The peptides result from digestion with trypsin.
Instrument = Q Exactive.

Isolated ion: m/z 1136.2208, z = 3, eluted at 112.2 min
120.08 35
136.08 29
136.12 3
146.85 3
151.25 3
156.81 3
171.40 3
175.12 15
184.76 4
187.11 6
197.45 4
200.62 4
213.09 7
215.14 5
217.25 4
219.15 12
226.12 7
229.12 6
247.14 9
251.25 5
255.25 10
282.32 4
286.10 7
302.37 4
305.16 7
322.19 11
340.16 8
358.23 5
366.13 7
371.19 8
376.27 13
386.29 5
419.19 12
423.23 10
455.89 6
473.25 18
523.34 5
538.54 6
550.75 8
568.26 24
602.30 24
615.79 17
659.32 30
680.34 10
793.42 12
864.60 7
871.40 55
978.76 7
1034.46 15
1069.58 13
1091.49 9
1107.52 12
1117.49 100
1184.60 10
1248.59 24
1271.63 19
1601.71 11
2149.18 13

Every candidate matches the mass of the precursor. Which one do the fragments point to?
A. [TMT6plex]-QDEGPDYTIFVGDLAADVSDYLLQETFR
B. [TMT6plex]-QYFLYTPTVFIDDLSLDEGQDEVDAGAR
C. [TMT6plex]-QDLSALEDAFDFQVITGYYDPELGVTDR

A

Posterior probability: 99%
Assignments: 1117.49 b8-H2O | 871.40 b6 | 120.08 imm(F) | 659.32 b4 | 136.08 imm(Y) | 602.30 b3 | 1248.59 b9 | 1271.63 y10 | 473.25 b2 | 175.12 y1 | 1034.46 b7 | 219.15 int FV-CO | 793.42 y6 | 419.19 int FVGD | 322.19 y2 | 1184.60 y9 | 423.23 y3 | 680.34 y5 | 247.14 int FV | 371.19 int LQE | 366.13 int SDY | 305.16 y2-NH3 | 213.09 int PD | 187.11 int VS | 229.12 int DL | 215.14 int TI | 358.23 b1